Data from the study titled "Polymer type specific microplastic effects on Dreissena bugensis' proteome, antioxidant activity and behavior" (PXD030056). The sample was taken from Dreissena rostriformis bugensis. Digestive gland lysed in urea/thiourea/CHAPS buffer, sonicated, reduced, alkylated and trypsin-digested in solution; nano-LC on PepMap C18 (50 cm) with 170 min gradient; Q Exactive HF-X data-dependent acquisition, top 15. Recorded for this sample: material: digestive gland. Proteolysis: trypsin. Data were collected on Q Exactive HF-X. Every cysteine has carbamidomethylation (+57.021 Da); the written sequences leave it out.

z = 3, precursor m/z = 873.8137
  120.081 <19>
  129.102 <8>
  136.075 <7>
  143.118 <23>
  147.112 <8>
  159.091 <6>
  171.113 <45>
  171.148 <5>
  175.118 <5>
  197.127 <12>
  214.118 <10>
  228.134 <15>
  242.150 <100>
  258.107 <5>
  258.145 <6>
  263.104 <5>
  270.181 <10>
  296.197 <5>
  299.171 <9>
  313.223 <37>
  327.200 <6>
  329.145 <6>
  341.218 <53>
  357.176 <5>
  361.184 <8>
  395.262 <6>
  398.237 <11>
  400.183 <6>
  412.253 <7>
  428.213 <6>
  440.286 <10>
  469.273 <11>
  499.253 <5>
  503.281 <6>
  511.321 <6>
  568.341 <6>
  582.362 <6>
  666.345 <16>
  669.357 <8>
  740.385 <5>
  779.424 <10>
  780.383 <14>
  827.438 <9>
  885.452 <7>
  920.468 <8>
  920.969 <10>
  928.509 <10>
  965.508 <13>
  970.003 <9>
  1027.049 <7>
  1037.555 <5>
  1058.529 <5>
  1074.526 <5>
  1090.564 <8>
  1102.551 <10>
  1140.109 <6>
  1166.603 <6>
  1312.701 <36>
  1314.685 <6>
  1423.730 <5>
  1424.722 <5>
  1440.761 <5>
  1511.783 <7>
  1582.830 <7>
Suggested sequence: VAAVVGALVADAAAQPLHWIYNLEK (0.99)
Elemental formula: C122H191N31O33
Monoisotopic mass: 2618.4221 Da
Share of listed intensity explained: 72%
Backbone bonds with an ion: 18 of 24
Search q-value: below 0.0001
Order taken from the database: V1-A2, G6-A7, A10-D11, P16-L17, N22-E24
Explained peaks:
ion	m/z
b3	242.150
b4	341.218
b2	171.113
a4	313.223
y10	1312.701
a2	143.118
y5	666.345
internal-NL	228.134
y7	965.508
y16^2 isotope	920.969
y6	779.424
b5	440.286
internal-AAA	214.118
y8	1102.551
internal-AVV	270.181
y17^2	970.003
y14^2	827.438
y16^2	920.468
y1	147.112
y1-18	129.102
y20^2	1090.564
y12	1511.783
y13	1582.830
imm(Y)	136.075
y4	503.281
internal-ADAA	329.145
y2-18	258.145
internal-AVVG	327.200
imm(W)	159.091
b7	568.341
y21^2	1140.109
internal-ADA	258.107
y11-17 isotope	1424.722
y11-17	1423.730
y11	1440.761
internal-NLE	357.176